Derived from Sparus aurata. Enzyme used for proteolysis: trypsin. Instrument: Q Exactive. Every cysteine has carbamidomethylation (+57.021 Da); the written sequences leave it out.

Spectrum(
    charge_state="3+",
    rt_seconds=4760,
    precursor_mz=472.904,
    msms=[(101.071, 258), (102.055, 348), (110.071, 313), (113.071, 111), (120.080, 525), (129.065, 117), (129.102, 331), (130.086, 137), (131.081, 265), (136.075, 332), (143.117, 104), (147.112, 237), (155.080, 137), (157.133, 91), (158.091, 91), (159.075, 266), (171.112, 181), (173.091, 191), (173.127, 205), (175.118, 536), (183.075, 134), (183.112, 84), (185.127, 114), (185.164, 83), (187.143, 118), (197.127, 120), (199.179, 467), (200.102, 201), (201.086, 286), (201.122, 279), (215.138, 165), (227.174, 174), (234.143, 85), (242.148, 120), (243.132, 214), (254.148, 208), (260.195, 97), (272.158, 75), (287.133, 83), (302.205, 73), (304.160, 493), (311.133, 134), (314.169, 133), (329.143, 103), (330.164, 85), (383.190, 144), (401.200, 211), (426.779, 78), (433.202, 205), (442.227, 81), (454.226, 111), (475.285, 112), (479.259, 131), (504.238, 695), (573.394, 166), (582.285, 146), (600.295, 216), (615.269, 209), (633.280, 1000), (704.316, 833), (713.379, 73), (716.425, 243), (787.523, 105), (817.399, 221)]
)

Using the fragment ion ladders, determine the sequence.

Precursor (3+) at m/z 472.904: neutral mass 1415.690 Da.

From a start of water plus a proton (19.018), the y ions read from the C-terminal end:
y1 175.118: +156.100 = R
y2 304.160: +129.042 = E
y3 433.202: +129.042 = E
y4 504.238: +71.036 = A
y5 633.280: +129.042 = E
y6 704.316: +71.036 = A
y7 817.399: +113.083 = L/I
Last y ion to MH+: 599.30 = an unread stretch

b series, N-terminal residue first, counted from a proton (1.007):
b2 159.075: +158.068 = possibly A + S, or G + T
b3 272.158: +113.083 = L/I
b4 401.200: +129.042 = E
b6 600.295: +199.095 = possibly A + Q
b7 713.379: +113.084 = L/I

That gives [gap 158.068]LE[gap 199.095]LAEAEER; these steps do not settle the rest. I and L are not distinguished.

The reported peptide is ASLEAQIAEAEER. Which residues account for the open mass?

Gap 158.068 -> AS (158.069)
Gap 199.095 -> AQ (199.096)
The peptide's calculated mass is 1415.689 Da.

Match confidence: 0.99
Assignments:
imm. Q	101.07
imm. E	102.06
a2	131.08
int. IA-28	157.13
y1-17	158.09
b2	159.08
int. EA-28	173.09
int. SL-28	173.13
y1	175.12
int. EA-18	183.08
int. SL-18	183.11
int. IA	185.13
int. AQ	200.10
int. EA	201.09
int. SL	201.12
int. LE-28	215.14
int. QI	242.15
int. LE	243.13
b3-18	254.15
b3	272.16
y2-17	287.13
y2	304.16
int. EAQ-18	311.13
int. LEA	314.17
int. EAQ	329.14
int. SLE	330.16
b4-18	383.19
b4	401.20
y3	433.20
int. LEAQ	442.23
b5-18	454.23
y4	504.24
b6-18	582.29
b6	600.30
y5-18	615.27
y5	633.28
y6	704.32
b7	713.38
y7	817.40